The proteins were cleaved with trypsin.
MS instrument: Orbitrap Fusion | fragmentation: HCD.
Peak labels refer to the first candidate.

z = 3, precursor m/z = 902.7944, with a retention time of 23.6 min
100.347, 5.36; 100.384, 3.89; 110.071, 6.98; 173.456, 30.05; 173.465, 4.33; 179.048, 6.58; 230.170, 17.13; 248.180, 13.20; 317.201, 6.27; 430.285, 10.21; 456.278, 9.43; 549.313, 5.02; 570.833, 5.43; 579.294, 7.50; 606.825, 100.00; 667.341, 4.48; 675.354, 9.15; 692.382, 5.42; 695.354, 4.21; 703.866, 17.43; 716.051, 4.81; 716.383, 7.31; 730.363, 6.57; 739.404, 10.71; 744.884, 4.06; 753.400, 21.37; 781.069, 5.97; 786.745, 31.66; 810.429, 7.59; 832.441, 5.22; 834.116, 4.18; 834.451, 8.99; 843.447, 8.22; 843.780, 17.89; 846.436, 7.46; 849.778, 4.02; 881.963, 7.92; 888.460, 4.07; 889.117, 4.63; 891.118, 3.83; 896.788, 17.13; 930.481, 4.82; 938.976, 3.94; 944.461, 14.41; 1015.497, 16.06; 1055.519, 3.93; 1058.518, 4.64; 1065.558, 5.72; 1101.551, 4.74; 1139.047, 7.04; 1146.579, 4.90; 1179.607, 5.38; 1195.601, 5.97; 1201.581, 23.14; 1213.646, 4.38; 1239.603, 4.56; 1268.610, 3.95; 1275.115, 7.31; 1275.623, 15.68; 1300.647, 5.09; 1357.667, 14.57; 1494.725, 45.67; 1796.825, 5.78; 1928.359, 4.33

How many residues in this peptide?
23 amino acid residues.

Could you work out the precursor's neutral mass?
(m/z − 1.00728) × 3 = 2705.361 Da.

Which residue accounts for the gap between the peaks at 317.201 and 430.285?
Observed 113.084, residue mass 113.084, matched to leucine or isoleucine (L/I).

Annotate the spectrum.
110.071 -> imm H, 179.048 -> y(1), 230.170 -> tag ion, 317.201 -> b(1), 430.285 -> b(2), 456.278 -> b(6) 2+, 549.313 -> b(8) 2+, 606.825 -> b(9) 2+, 675.354 -> b(10) 2+, 695.354 -> b(11)-NH3 2+, 703.866 -> b(11) 2+, 744.884 -> b(12)-NH3 2+, 753.400 -> b(12) 2+, 846.436 -> b(13) 2+, 881.963 -> b(14) 2+, 896.788 -> p-H2O 3+, 938.976 -> b(16) 2+, 944.461 -> y(9), 1015.497 -> y(10), 1139.047 -> y(21) 2+, 1179.607 -> b(20) 2+, 1195.601 -> y(22) 2+, 1201.581 -> y(11), 1300.647 -> y(12), 1357.667 -> y(13), 1494.725 -> y(14)

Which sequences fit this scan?
[+229.1629]-SIPLRDGEDHGVWAGGLRPDAVC[+57.0215]
Posterior probability: 99%

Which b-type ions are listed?
b1, b2, b6, b8, b9, b10, b11, b12, b13, b14, b16 and b20.

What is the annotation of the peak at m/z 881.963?
The peak at m/z 881.963 belongs to b(14) 2+, i.e. the first 14 residues (SIPLRDGEDHGVWA), charge 2+.

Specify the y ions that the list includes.
y1, y9, y10, y11, y12, y13, y14, y21 and y22.